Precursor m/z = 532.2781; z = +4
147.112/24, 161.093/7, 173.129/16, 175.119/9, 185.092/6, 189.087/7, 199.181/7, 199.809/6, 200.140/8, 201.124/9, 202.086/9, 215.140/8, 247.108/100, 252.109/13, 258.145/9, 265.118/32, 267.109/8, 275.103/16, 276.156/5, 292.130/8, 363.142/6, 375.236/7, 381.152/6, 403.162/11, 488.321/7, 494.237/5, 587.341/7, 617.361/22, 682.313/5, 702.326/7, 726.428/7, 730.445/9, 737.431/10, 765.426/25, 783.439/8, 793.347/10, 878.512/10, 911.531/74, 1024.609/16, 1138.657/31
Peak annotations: 147.11 = y1 | 258.15 = y2-H2O | 265.12 = a2 | 275.10 = b2-H2O | 276.16 = y2 | 363.14 = internal-EHN-H2O | 381.15 = internal-EHN | 403.16 = b3-H2O | 494.24 = internal-LEHN | 587.34 = y5 | 911.53 = y8 | 1024.61 = y9 | 1138.66 = y10
Best hit: EYQTSLEHNLPARPTLEK
How sure: probable, 90%
PTMs: none
Precursor mass error: +1.4 ppm
Share of listed intensity explained: 41%
Bonds covered: 6 of 17
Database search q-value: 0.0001
Measured neutral mass: 2125.083 Da

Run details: The sample under study is from Schistosoma mansoni. Conditions of this sample: material: esophageal fragment; time: adult, 45 days after mouse infection. Digestion enzyme: trypsin.